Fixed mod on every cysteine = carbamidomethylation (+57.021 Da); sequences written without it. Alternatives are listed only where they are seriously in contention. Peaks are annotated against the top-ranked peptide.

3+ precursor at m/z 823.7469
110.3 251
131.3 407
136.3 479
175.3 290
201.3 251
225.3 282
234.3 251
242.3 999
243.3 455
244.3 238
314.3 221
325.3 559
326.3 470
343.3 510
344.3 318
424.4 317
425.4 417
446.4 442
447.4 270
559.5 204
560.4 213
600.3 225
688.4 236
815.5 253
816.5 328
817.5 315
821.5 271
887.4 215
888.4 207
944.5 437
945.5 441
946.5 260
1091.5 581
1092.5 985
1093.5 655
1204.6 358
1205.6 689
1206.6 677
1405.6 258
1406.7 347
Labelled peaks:
234.3,y2
175.3,y3^2
600.3,y5
887.4,y8
945.5,y16^2
821.5,b7
110.3,immonium H
136.3,immonium Y
Assignment: LLHDTLQIYEDQLSSLHNDSK 90%
Monoisotopic mass: 2468.2183 Da
Precursor error: +0.2 ppm
Explained intensity: 16%
Backbone bonds with an ion: 6 of 20
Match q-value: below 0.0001
Measured neutral mass: 2468.219 Da

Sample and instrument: Derived from Salmonella phage SPN3US. Recorded for this sample: material: cells; medium: M9CA medium with glucose. Protease for the digest: trypsin. Instrument for these spectra: Orbitrap Fusion Lumos. Fragments were measured at unit resolution, so match them within 0.5 m/z.